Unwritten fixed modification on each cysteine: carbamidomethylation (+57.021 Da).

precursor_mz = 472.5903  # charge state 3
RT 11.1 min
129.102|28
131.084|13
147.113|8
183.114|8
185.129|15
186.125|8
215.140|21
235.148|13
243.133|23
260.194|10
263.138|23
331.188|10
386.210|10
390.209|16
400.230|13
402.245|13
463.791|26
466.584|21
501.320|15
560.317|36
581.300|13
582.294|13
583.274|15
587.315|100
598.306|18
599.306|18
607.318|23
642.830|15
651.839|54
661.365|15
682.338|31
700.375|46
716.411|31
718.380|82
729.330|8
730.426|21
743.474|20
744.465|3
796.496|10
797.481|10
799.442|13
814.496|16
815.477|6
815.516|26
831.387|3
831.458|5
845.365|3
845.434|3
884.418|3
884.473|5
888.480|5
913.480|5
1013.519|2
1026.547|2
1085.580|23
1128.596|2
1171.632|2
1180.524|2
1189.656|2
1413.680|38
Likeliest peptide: LAQGGTAVGTGLNTR
Confidence: 0.99
Molecular formula: C58H102N20O21 | Precursor mass error: -2.7 ppm | Matched intensity: 42% | Cleavages seen: 9 of 14
Marked peaks: 185.129 (b2); 331.188 (y6^2); 390.209 (y3); 400.230 (y8-H2O^2); 466.584 (precursor-H2O^3); 560.317 (y5); 581.300 (b7-H2O); 582.294 (b7-NH3); 599.306 (b7); 607.318 (y13-H2O^2); 642.830 (y14-H2O^2); 651.839 (y14^2); 661.365 (y6); 700.375 (y7-H2O); 718.380 (y7); 799.442 (y8-H2O); 888.480 (y9); 913.480 (b11); 1026.547 (b12); 1085.580 (y12-H2O)

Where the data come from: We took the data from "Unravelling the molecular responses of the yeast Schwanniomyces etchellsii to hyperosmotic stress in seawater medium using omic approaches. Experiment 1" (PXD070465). Experimental condition: organism: Schwanniomyces etchellsii; strain: CECT 11406; material: yeast cells. Enzyme used for proteolysis: trypsin. MS used: TripleTOF 6600+.